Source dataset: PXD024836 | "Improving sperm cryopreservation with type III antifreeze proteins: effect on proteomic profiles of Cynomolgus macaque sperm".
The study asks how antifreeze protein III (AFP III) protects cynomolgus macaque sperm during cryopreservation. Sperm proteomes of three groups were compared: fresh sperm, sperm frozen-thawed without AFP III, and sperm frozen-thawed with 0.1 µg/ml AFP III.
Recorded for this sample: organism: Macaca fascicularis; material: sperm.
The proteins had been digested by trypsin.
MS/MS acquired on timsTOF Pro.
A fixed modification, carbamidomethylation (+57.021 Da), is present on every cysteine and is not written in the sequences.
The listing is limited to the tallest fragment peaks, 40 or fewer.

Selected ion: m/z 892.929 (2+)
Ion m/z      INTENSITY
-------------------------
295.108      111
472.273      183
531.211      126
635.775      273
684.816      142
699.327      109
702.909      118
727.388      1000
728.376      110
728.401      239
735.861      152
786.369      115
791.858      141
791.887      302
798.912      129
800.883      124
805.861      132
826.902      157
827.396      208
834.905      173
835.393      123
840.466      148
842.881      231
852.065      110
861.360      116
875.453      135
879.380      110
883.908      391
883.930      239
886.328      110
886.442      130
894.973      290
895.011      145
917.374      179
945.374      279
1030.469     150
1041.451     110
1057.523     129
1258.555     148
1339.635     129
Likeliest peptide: WQTDYNHLPTGPLDK (90%)
Elemental formula: C81H117N21O25
Monoisotopic mass: 1783.8529 Da
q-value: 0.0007
Precursor neutral mass: 1783.843 Da
Stretches of unproven order: W1-Q2, T3-D4, Y5-H7, P9-G11, P12-K15
Ions assigned:
ion	m/z
y4	472.273
y7	727.388
y8	840.466
y13^2+	735.861
b4	531.211
b7	945.374
b8-NH3	1041.451
a7	917.374
prec-H2O^2+	883.930